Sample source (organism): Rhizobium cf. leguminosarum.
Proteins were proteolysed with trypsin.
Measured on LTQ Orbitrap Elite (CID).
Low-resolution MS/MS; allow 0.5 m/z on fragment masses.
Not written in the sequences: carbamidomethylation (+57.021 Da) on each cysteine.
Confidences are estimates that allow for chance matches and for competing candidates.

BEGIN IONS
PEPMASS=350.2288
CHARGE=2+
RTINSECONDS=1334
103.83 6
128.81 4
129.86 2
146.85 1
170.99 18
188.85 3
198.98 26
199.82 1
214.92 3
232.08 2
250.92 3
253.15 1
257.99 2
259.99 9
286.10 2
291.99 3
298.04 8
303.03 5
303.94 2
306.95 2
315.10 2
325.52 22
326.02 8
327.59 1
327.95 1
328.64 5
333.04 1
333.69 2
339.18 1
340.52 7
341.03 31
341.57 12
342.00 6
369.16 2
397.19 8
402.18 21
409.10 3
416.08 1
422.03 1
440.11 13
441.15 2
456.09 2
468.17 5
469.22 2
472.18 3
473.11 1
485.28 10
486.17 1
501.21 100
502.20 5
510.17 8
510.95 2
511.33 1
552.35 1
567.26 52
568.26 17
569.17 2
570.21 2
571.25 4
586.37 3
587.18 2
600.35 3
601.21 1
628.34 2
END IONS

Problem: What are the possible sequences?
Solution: VVVVAGR
How sure: strong
Close rivals: nothing close

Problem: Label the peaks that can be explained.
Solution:
mz,ion
170.99,a2
198.98,b2
214.92,y2-17
232.08,y2
286.10,y3-17
298.04,b3
303.03,y3
341.03,precursor-18(2+)
397.19,b4
402.18,y4
468.17,b5
469.22,b5 iso1
501.21,y5
502.20,y5 iso1
600.35,y6
601.21,y6 iso1